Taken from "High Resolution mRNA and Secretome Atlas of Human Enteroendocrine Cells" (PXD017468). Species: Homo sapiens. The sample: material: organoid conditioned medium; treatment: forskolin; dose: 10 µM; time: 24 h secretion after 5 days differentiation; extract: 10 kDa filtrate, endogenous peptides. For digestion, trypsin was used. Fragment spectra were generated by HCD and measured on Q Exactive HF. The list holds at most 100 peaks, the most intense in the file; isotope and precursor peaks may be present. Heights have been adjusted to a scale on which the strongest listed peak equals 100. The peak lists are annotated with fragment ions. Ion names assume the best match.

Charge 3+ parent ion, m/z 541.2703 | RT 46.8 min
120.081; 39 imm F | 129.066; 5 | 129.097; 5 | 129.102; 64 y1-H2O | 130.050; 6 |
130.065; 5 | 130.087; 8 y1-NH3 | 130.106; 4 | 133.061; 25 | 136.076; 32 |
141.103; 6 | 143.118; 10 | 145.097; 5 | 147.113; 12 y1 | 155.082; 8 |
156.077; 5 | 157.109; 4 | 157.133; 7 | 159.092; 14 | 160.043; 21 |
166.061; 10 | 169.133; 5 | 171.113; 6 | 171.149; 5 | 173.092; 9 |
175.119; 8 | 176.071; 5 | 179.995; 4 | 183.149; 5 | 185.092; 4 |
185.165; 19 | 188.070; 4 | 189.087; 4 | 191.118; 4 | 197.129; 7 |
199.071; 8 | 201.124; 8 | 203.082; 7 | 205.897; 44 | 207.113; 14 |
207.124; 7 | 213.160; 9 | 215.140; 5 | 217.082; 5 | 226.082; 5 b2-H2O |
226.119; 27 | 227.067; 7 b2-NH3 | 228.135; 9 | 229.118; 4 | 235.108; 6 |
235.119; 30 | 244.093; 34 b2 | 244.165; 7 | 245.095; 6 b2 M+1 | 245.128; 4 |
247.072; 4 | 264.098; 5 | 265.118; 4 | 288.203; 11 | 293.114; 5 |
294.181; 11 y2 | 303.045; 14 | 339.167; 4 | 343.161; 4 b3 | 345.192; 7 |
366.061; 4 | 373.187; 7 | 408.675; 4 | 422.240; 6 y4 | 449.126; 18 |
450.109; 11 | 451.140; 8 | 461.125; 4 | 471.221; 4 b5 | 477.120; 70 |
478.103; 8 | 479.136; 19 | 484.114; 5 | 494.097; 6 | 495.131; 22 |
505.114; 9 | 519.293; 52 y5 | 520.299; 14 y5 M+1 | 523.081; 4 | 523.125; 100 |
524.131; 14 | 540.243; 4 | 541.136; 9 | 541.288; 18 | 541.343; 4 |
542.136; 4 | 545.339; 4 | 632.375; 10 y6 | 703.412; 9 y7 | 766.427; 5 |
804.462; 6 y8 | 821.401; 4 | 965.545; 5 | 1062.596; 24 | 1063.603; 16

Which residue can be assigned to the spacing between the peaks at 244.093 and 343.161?
Observed difference: 99.068. Matching residue: valine (V). Residue mass: 99.068.

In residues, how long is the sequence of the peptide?
Its length is 16 residues.

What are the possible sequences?
DQVAGMSETALPGAFK
Est. probability: 99%
Runners-up: n/a

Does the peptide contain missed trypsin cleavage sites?
Missed cleavages: none.

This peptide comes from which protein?
Myosin-9 (MYH9, P35579), residues 622 to 637.

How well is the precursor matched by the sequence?
Since the calculated m/z is 541.2679, the error works out to +4.5 ppm.